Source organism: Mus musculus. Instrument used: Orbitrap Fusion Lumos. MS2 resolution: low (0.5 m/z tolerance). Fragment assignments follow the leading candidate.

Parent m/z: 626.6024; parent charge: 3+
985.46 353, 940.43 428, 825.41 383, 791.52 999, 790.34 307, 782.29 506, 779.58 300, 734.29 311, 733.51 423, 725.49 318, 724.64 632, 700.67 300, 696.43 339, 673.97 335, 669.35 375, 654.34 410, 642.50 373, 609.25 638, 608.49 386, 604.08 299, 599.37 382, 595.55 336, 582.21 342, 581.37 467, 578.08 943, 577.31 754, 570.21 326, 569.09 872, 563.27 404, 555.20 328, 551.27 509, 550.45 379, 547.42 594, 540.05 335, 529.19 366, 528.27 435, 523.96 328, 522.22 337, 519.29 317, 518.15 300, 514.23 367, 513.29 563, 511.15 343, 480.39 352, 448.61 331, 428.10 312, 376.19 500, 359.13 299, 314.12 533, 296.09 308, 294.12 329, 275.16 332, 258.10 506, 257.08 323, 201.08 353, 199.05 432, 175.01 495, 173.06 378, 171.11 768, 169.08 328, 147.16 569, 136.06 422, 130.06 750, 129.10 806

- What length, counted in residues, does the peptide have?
  The peptide has 15 residues.

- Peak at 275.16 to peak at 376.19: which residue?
  Observed difference: 101.03. Matching residue: threonine (T). Residue mass: 101.05.

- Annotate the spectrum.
  147.16 y1+ +K | 275.16 y2+ +Q | 376.19 y3+ +T | 513.29 y4+ +H | 642.50 y5+ +E | 669.35 y11++ | 791.52 y13++ +DE | 654.34 b5+ | 359.13 y3-NH3+ | 604.08 y10-H2O++ | 314.12 b3-H3PO4+

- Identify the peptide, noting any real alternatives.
    S(+79.97)EDELRPDVDEHTQK, probability 99%

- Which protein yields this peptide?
  RalBP1-associated Eps domain-containing protein 1 (Reps1, O54916), residues 708 to 722.